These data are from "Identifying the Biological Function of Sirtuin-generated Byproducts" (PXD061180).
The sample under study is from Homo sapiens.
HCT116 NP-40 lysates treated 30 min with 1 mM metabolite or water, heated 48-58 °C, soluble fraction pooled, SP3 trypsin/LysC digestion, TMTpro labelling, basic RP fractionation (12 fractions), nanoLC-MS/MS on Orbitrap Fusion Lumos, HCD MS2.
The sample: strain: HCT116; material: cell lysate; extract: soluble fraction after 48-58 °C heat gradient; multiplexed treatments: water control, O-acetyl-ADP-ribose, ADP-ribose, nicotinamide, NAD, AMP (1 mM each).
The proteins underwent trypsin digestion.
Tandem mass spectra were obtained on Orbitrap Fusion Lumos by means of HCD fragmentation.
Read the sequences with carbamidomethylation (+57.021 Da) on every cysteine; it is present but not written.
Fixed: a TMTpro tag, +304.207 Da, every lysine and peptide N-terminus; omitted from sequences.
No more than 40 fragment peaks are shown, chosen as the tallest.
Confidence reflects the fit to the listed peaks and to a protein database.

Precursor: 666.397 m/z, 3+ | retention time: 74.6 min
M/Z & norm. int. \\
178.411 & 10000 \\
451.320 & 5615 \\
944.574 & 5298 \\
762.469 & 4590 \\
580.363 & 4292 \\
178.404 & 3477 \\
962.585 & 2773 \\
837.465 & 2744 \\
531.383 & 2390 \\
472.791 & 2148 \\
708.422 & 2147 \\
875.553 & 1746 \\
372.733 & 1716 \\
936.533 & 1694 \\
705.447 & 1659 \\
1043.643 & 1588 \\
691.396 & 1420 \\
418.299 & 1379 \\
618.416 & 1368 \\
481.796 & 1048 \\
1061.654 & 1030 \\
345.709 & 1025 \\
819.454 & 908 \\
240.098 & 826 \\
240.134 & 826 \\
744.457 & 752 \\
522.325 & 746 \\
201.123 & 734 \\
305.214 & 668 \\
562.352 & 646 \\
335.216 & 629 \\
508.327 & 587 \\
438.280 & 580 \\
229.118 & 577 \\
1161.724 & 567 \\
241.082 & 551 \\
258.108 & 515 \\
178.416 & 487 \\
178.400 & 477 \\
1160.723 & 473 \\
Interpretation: LISSGLSVVEQEK [99%]
PTMs: only the fixed ones | Molecular formula: C76[13C]14H155N17[15N]4O28 | Theoretical neutral mass: 1996.1702 Da | Share of listed intensity explained: 68% | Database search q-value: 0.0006 | Protein match: Gamma-enolase (ENO2, P09104) | Protein positions: 77-89 | Protein's organism: Homo sapiens | Observed mass: 1996.169 Da | Cleavage: one end was not made by the enzyme
Labelled peaks: y(1) at 451.320; b(7)-H2O at 944.574; b(5) at 762.469; y(2) at 580.363; b(7) at 962.585; y(4) at 837.465; b(2) at 531.383; y(3) at 708.422; b(6) at 875.553; y(5) at 936.533; b(4) at 705.447; b(8)-H2O at 1043.643; y(3)-NH3 at 691.396; b(1) at 418.299; b(3) at 618.416; b(8) at 1061.654; y(3)-H2O^2 at 345.709; y(4)-H2O at 819.454; int EQ-H2O at 240.098; b(5)-H2O at 744.457; int IS at 201.123; intact tag at 305.214; y(2)-H2O at 562.352; int VE at 229.118; b(9) isotope at 1161.724; int EQ at 258.108; b(9) at 1160.723